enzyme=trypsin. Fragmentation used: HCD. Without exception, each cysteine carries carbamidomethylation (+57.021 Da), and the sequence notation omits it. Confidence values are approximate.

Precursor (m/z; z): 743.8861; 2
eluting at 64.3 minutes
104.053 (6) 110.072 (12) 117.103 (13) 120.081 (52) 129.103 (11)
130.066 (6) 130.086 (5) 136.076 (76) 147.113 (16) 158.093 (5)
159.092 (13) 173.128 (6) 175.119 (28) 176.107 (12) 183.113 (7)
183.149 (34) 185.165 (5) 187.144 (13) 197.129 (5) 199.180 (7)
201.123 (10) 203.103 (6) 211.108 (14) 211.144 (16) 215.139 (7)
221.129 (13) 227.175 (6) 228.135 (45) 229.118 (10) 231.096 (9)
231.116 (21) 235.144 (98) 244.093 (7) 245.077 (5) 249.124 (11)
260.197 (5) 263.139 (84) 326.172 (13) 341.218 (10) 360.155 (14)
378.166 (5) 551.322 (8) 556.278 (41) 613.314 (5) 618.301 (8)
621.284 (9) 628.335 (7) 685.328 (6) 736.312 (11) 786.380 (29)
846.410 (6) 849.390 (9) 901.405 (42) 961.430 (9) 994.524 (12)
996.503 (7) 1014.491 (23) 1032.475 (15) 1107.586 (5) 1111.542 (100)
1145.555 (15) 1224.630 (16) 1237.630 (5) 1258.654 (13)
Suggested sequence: YVLPLDTEAFYR (0.99)
Bond coverage: 7 of 11
Order taken from the database: Y1-V2, E8-Y11
Matched peaks:
104.053 (6)(unassigned) 110.072 (12)(unassigned) 117.103 (13)(unassigned) 120.081 (52)(Imm-F) 129.103 (11)(unassigned)
130.066 (6)(unassigned) 130.086 (5)(unassigned) 136.076 (76)(Imm-Y) 147.113 (16)(unassigned) 158.093 (5)(y1-NH3)
159.092 (13)(unassigned) 173.128 (6)(unassigned) 175.119 (28)(y1) 176.107 (12)(unassigned) 183.113 (7)(unassigned)
183.149 (34)(int LP-CO) 185.165 (5)(unassigned) 187.144 (13)(unassigned) 197.129 (5)(unassigned) 199.180 (7)(unassigned)
201.123 (10)(int LD-CO) 203.103 (6)(int TE-CO) 211.108 (14)(unassigned) 211.144 (16)(int LP) 215.139 (7)(unassigned)
221.129 (13)(unassigned) 227.175 (6)(unassigned) 228.135 (45)(unassigned) 229.118 (10)(int LD) 231.096 (9)(int TE)
231.116 (21)(unassigned) 235.144 (98)(a2) 244.093 (7)(unassigned) 245.077 (5)(unassigned) 249.124 (11)(unassigned)
260.197 (5)(unassigned) 263.139 (84)(b2) 326.172 (13)(int PLD) 341.218 (10)(unassigned) 360.155 (14)(unassigned)
378.166 (5)(unassigned) 551.322 (8)(unassigned) 556.278 (41)(unassigned) 613.314 (5)(unassigned) 618.301 (8)(unassigned)
621.284 (9)(unassigned) 628.335 (7)(unassigned) 685.328 (6)(y5) 736.312 (11)(unassigned) 786.380 (29)(y6)
846.410 (6)(unassigned) 849.390 (9)(unassigned) 901.405 (42)(y7) 961.430 (9)(unassigned) 994.524 (12)(unassigned)
996.503 (7)(unassigned) 1014.491 (23)(y8) 1032.475 (15)(unassigned) 1107.586 (5)(unassigned) 1111.542 (100)(y9)
1145.555 (15)(unassigned) 1224.630 (16)(y10) 1237.630 (5)(unassigned) 1258.654 (13)(unassigned)